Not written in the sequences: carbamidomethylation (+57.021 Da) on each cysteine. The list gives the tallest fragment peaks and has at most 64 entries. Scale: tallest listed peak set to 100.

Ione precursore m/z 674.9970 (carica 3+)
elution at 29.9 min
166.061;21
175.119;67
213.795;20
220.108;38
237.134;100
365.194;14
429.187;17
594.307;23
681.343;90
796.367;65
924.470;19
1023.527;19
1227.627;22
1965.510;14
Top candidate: VHQWNMGFVKDSPQGHR
How sure: 99%
Elemental formula: C89H131N29O24S
Calculated monoisotopic mass: 2021.9642 Da
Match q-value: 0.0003
Stretches of unproven order: V1-H2, W4-M6, G7-F8, P13-H16
Peaks accounted for: [(175.119, "y1"), (594.307, "y5"), (681.343, "y6"), (924.470, "y8"), (1023.527, "y9"), (237.134, "b2"), (365.194, "b3"), (796.367, "b6"), (1227.627, "b10"), (429.187, "int(QWN)")]

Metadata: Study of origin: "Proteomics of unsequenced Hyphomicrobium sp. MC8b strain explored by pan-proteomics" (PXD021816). Derived from Hyphomicrobium sp. MC8b. The sample: strain: MC8b; material: cells; medium: mineral minimal medium; time: exponential phase; genome: PRJEB40967. Enzymatic digestion was performed using trypsin. The data come from Q Exactive HF.